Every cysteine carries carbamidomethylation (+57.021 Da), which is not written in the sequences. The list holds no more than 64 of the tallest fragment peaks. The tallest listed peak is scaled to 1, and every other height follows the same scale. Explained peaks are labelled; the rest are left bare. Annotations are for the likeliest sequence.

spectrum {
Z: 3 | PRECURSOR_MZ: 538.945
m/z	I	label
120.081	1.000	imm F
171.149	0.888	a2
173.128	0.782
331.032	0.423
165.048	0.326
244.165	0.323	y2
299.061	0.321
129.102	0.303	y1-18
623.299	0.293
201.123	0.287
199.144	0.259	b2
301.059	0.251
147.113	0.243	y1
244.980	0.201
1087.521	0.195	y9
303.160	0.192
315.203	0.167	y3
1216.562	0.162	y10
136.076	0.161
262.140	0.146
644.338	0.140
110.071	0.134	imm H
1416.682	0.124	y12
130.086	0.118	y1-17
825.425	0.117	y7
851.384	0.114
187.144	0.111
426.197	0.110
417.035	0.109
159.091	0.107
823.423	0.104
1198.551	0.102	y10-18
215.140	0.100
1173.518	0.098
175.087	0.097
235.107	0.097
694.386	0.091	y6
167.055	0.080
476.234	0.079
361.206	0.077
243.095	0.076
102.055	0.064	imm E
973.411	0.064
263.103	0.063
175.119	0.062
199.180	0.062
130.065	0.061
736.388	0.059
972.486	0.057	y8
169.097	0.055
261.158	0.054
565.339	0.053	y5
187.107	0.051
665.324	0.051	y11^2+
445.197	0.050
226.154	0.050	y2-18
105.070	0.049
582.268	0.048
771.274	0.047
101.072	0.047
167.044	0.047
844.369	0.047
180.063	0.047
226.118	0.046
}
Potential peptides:
#1 VVSLEDFMEHLAPK | confident
PTMs: none | Share of listed intensity explained: 44% | Bonds covered: 11 of 13 | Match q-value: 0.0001 | Precursor neutral mass: 1613.813 Da

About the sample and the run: Organism(s): Danio rerio. Sample details: material: larval heads. Cleavage enzyme: trypsin. Spectra from Q Exactive. These are deconvoluted peaks, so an ion of higher charge, the precursor included, can appear at its 1+ m/z.